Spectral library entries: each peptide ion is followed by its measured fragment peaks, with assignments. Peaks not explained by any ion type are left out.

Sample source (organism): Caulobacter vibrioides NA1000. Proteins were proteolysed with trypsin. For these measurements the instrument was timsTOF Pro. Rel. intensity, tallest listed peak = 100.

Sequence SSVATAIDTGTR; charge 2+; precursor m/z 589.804
256.129 11 b3-H2O
345.180 14 b4
428.212 7 b5-H2O
434.236 11 y4
446.223 18 b5
493.770 18 y10-H2O^2
549.267 28 y5
581.302 8 precursor-NH3^2
662.351 24 y6
733.381 44 y7
816.405 11 y8-H2O
834.436 100 y8
905.469 30 y9
Certainty: 99%

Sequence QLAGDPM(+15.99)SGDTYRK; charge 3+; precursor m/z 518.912
245.095 4 internal PM(+15.99)
455.225 8 y8-CH4SO^2
466.280 5 y3
467.224 55 b5-H2O
468.204 4 b5-NH3
487.221 10 y8^2
512.907 4 precursor-H2O^3
513.244 6 precursor-NH3^3
527.247 5 y9-NH3^2
564.277 8 b6-H2O
567.325 11 y4
648.290 6 y12-H2O^2
713.837 4 y13^2
739.375 22 y6
808.397 8 y7-H2O
826.403 30 y7
909.441 6 y8-CH4SO
973.448 3 y8
1006.497 53 y9-CH4SO
1070.500 100 y9
1242.540 17 y11
Certainty: 99%